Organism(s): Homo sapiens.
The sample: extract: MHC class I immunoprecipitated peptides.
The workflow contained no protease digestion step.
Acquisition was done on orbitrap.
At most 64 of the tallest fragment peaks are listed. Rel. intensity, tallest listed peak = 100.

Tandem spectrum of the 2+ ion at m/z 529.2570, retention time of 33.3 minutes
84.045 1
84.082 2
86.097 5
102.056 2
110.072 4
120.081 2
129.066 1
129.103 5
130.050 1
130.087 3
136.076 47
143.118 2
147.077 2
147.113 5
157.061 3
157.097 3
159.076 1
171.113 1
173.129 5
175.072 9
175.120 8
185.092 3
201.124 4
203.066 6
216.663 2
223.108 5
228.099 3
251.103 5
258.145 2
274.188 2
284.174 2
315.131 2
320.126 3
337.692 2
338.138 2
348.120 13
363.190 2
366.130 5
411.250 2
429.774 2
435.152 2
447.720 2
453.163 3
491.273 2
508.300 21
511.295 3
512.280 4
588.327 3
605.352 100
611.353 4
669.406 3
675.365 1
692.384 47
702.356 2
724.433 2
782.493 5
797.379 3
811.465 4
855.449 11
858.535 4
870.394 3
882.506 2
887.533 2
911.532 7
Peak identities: 110.072 is immonium H; 136.076 is immonium Y; 157.097 is internal-SP-CO; 175.072 is a2; 175.120 is y1; 185.092 is internal-SP; 203.066 is b2; 223.108 is internal-SY-CO; 251.103 is internal-SY; 274.188 is y2; 337.692 is y6-H2O++; 338.138 is a3; 348.120 is b3-H2O; 366.130 is b3; 411.250 is y3; 435.152 is b4-H2O; 453.163 is b4; 491.273 is y4-NH3; 508.300 is y4; 588.327 is y5-NH3; 605.352 is y5; 675.365 is y6-NH3; 692.384 is y6; 855.449 is y7
Best hit: DSYSPPHVR (prob. 0.99)
Error: +0.6 ppm
Intensity explained: 72%
Bond coverage: 7 of 8
Protein: Ral GTPase-activating protein subunit beta (RALGAPB, Q86X10)
Taxon: Homo sapiens
Neutral mass: 1056.499 Da
Order taken from the database: D1-S2